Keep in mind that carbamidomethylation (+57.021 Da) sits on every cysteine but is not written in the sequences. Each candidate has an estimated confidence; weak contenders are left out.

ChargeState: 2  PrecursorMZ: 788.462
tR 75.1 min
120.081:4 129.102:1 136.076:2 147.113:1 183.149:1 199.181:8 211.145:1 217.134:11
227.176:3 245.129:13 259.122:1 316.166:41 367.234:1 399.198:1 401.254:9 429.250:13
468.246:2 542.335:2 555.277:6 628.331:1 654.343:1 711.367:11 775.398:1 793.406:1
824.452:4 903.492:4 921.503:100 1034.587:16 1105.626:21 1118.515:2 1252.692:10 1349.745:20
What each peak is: 147.113: y1; 468.246: y4; 555.277: y5; 654.343: y6; 711.367: y7; 824.452: y8; 921.503: y9; 1034.587: y10; 1105.626: y11; 1252.692: y12; 1349.745: y13; 227.176: b2; 542.335: b5; 129.102: y1-H2O; 903.492: y9-H2O; 199.181: a2; 183.149: internal-IP-CO; 211.145: internal-IP; 217.134: internal-PF-CO; 245.129: internal-PF; 316.166: internal-PFA; 367.234: internal-PIGV; 429.250: internal-IPFA; 120.081: Imm-F
Sequence: IIPFALPIGVSSSFK, very strong, 99%
Mods: none | Molecular formula: C77H122N16O19 | Calculated mass: 1574.9072 Da | Share of listed intensity explained: 94% | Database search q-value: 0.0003 | Precursor neutral mass: 1574.909 Da | Order taken from the database: S12-F14

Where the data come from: The protease here was trypsin. The experiment used Orbitrap Exploris 480 as its mass spectrometer.